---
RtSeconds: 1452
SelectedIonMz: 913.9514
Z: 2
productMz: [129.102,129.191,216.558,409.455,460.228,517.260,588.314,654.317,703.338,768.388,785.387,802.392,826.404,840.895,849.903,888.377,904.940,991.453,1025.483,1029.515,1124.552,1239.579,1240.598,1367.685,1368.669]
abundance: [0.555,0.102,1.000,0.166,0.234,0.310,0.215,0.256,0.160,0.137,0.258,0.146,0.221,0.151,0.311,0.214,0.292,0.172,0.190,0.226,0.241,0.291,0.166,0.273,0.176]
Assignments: 517.260 y5, 654.317 y6 +H, 1025.483 y9 +IEE, 1124.552 y10 +V, 1239.579 y11 +D, 785.387 y14++ +MAK, 849.903 y15++ +E, 588.314 b5, 703.338 b6 +D, 840.895 b15++, 129.102 y1-H2O, 904.940 p-H2O++
Top hit: KEMAKDVIEEHGPSEK
Estimated probability: 99%
Modified residues: none
Cleavages seen: 8 of 15
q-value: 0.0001
Source protein: RNA-binding protein FXR1 (Fxr1, Q61584)
Protein positions: 619-634
Measured neutral mass: 1825.888 Da

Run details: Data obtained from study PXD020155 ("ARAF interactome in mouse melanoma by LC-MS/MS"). The sample comes from Mus musculus. The sample: strain: NRAS-mutated mouse melanoma cells; material: cultured melanoma cells; medium: HAM F-12 with 10% fetal bovine serum; extract: anti-ARAF immunoprecipitation, on-bead tryptic digest. The proteins had been digested by trypsin. Mass spectrometer Q Exactive HF-X, fragmentation HCD.